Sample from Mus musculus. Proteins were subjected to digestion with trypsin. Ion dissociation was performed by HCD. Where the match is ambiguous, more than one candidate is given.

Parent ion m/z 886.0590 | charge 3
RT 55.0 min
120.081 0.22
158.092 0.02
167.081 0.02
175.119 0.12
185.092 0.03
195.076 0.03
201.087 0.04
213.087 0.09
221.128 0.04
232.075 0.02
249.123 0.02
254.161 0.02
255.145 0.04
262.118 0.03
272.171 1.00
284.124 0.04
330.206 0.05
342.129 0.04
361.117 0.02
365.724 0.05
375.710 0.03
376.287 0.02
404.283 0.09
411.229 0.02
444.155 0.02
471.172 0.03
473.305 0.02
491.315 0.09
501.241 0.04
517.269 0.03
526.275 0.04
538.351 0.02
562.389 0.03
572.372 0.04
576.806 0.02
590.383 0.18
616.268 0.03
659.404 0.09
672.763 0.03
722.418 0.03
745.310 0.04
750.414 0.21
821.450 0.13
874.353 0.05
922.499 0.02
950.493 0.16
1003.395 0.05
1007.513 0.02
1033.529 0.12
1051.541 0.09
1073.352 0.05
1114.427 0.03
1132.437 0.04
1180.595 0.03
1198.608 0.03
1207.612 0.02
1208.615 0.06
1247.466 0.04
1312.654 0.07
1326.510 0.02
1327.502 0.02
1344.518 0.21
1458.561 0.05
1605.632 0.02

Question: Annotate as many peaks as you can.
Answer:
120.081	Imm-F
158.092	y1-NH3
175.119	y1
185.092	internal-PD-CO
201.087	internal-AE
213.087	internal-PD
221.128	internal-TF-CO
232.075	internal-C(cam)A
249.123	internal-TF
254.161	y2-H2O
255.145	y2-NH3
262.118	internal-FN
272.171	y2
342.129	internal-PDE
361.117	internal-C(cam)AE
376.287	a1
404.283	b1
471.172	internal-PDEE
473.305	b2-H2O
491.315	b2
501.241	y4
562.389	a3
572.372	b3-H2O
590.383	b3
616.268	y5
672.763	y11 2+
722.418	a4
745.310	y6
750.414	b4
821.450	b5
874.353	y7
922.499	a6
950.493	b6
1003.395	y8
1033.529	b7-H2O
1051.541	b7
1114.427	y9-H2O
1132.437	y9
1180.595	b8-H2O
1198.608	b8
1247.466	y10
1312.654	b9
1326.510	y11-H2O
1327.502	y11-NH3
1344.518	y11
1458.561	y12
1605.632	y13

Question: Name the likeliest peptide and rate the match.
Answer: (tmtpro)-VSVC(cam)AETFNPDEEEEDNDPR
How sure: very strong

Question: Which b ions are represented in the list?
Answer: b1, b2, b3, b4, b5, b6, b7, b8 and b9.